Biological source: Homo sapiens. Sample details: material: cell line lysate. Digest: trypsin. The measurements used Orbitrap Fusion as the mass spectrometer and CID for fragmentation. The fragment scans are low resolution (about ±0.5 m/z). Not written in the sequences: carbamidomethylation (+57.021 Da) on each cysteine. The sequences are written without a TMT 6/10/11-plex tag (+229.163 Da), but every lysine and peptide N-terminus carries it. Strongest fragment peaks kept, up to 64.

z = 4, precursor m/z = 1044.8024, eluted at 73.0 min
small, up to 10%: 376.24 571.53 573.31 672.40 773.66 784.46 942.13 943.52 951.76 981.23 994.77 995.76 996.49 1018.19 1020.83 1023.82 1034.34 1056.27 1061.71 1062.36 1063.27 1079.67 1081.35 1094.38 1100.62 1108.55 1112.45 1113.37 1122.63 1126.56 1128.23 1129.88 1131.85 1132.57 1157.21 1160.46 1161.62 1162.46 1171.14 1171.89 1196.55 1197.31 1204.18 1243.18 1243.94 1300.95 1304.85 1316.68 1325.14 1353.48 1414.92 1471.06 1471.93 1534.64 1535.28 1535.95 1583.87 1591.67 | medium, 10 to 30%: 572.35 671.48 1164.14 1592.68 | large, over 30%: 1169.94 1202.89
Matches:
1. YPLFASGSDDGSVIVCHGMVYNDLLQNPLLVPVK: 90%
Formula: C184[13C]8H301N43[15N]2O54S2 | Precursor error: -0.9 ppm | Intensity explained: 21% | Bonds covered: 9 of 33 | Source protein: Ribosome biogenesis protein BOP1 (BOP1, Q14137) | Protein's organism: Homo sapiens | Precursor neutral mass: 4175.180 Da | Order not fixed by the main ion series: Y1-H17, G18-V20, Y21-L25, P28-L29, P32-V33
Fragment ions: 376.24 = y1, 572.35 = y3, 573.31 = y3 13C, 671.48 = y4, 672.40 = y4 13C, 784.46 = y5, 994.77 = y7, 995.76 = y7 13C, 1018.19 = b17++, 1161.62 = b20++, 1471.06 = b25++, 1534.64 = b26++, 1591.67 = b27++